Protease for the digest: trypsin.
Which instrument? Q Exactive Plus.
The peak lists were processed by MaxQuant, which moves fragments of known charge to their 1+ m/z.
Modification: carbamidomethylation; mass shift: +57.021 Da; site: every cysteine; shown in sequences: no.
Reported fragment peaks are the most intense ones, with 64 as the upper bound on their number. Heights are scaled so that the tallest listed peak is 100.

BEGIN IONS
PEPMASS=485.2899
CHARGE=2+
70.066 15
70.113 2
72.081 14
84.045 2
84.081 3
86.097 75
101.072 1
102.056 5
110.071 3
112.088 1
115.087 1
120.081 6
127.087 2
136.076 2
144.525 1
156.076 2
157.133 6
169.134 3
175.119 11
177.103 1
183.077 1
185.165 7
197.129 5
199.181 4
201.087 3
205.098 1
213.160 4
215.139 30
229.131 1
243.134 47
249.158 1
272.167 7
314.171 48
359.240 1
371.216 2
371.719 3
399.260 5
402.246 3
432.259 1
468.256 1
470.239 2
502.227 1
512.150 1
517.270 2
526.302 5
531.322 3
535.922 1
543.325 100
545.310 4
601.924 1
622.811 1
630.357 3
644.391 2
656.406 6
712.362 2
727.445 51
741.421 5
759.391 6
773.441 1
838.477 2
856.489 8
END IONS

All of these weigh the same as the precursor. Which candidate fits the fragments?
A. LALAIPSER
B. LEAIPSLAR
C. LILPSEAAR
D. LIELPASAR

It is B, LEAIPSLAR.

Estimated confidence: firm
Interpreted peaks: {"y1": 175.119, "y3": 359.240, "y5": 543.325, "y5^2+": 272.167, "y6": 656.406, "y7": 727.445, "y8": 856.489, "b2": 243.134, "b3": 314.171, "y2-NH3": 229.131, "y5-NH3": 526.302, "y8-H2O": 838.477, "a2": 215.139, "int EA-H2O": 183.077, "int EA": 201.087, "immonium P": 70.066, "immonium E-H2O": 84.045, "immonium L/I": 86.097, "immonium E": 102.056, "immonium R-NH3": 112.088}